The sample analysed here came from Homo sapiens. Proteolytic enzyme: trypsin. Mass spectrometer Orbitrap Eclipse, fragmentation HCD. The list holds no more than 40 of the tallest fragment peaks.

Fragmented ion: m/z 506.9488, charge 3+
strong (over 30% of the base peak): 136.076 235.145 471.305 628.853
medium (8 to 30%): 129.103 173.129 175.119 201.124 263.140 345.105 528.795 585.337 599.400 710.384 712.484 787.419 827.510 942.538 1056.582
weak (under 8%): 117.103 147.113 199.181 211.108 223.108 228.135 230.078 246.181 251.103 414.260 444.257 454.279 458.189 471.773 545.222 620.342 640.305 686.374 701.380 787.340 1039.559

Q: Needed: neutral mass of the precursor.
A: 1517.825 Da, from (m/z − 1.00728) × 3.

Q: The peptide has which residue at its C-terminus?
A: Arginine, written R.

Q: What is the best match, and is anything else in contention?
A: VYSLNDDLKPAKR (0.99)

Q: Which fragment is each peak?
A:
- 136.076: immonium Y
- 173.129: int. SL-CO
- 175.119: y1
- 201.124: int. SL
- 223.108: int. YS-CO
- 228.135: int. LN
- 230.078: int. ND
- 235.145: a2
- 251.103: int. YS
- 263.140: b2
- 345.105: int. NDD
- 414.260: y7^2
- 454.279: y4-NH3
- 458.189: int. LNDD
- 471.305: y4
- 471.773: y8^2
- 528.795: y9^2
- 585.337: y10^2
- 599.400: y5
- 620.342: y11-NH3^2
- 628.853: y11^2
- 701.380: y12-H2O^2
- 710.384: y12^2
- 712.484: y6
- 827.510: y7
- 942.538: y8
- 1039.559: y9-NH3
- 1056.582: y9

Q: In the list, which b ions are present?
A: b2.

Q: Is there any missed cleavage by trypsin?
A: 1 left uncut: after K12.

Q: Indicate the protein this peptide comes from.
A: Complement C5 (C5, P01031), residues 145 to 157.

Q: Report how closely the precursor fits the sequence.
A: Computed m/z 506.9473, giving +2.9 ppm error.